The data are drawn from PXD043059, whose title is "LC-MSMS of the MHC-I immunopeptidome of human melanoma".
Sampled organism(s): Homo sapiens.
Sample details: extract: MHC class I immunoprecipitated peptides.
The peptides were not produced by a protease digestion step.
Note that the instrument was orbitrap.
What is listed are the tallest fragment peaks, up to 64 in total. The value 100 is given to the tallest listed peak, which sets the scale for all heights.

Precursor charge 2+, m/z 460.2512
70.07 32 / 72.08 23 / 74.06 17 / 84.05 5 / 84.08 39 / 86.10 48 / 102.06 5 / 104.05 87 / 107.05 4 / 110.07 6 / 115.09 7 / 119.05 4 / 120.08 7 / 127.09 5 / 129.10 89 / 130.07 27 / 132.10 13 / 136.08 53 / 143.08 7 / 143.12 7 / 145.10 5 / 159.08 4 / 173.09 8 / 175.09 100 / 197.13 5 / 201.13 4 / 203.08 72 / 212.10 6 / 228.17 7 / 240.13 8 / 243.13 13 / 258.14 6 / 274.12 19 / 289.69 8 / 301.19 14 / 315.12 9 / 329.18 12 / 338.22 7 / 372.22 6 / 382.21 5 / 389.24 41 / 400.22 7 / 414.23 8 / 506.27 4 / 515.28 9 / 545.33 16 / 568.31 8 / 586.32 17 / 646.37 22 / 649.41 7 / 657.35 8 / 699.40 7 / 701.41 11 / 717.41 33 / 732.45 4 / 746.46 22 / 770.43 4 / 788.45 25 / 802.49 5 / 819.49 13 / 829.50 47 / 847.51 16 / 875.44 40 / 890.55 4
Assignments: 132.10 is y1 +L | 389.24 is y3 +KE | 545.33 is y5 +GV | 646.37 is y6 +T | 717.41 is y7 +A | 788.45 is y8 +A | 203.08 is b2 +MA | 274.12 is b3 +A | 243.13 is y2-H2O | 699.40 is y7-H2O | 175.09 is a2 | 115.09 is int. AA-CO | 143.08 is int. AA | 145.10 is int. AT-CO | 159.08 is int. TG | 173.09 is int. AT | 228.17 is int. VK | 240.13 is int. KE-H2O | 258.14 is int. KE | 329.18 is int. ATGV | 414.23 is int. GVKE | 72.08 is imm(V) | 74.06 is imm(T) | 84.05 is imm(E-H2O) | 84.08 is imm(K-NH3) | 86.10 is imm(L/I) | 102.06 is imm(E) | 104.05 is imm(M)
Top candidate: MAATGVKEL (99%)
Modified residues: none | Elemental formula: C39H70N10O13S | Calculated monoisotopic mass: 918.4845 Da | Matched intensity: 56% | Bond coverage: 6 of 8 | Protein: Intermembrane lipid transfer protein VPS13A (VPS13A, Q96RL7) | Location: 1192-1200 | Order not shown by the fragments: G5-V6, K7-E8